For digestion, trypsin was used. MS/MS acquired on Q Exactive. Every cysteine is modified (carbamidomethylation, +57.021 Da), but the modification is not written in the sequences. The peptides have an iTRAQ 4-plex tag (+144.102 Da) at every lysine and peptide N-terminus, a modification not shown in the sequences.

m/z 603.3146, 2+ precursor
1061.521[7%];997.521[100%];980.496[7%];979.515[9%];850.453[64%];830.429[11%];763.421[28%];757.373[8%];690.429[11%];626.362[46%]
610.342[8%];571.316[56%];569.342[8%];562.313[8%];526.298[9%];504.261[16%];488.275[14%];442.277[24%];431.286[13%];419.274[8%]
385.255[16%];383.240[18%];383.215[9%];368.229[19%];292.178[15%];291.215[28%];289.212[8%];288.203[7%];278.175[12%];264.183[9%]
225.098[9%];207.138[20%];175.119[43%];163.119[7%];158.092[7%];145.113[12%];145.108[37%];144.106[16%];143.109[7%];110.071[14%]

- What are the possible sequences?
  FSHGTM[+15.9949]PLR
How sure: 99%

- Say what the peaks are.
  110.071 immonium H | 145.108 cleaved tag | 158.092 y1-NH3+ | 175.119 y1+ | 264.183 a1+ | 288.203 y2+ | 292.178 b1+ | 368.229 y3-NH3+ | 385.255 y3+ | 488.275 a3+ | 569.342 y5-CH4SO+ | 571.316 precursor-CH4SO++ | 626.362 y6-CH4SO+ | 757.373 b6-CH4SO+ | 763.421 y7-CH4SO+ | 850.453 y8-CH4SO+

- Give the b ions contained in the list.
  b1.

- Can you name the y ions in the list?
  y1, y2 and y3.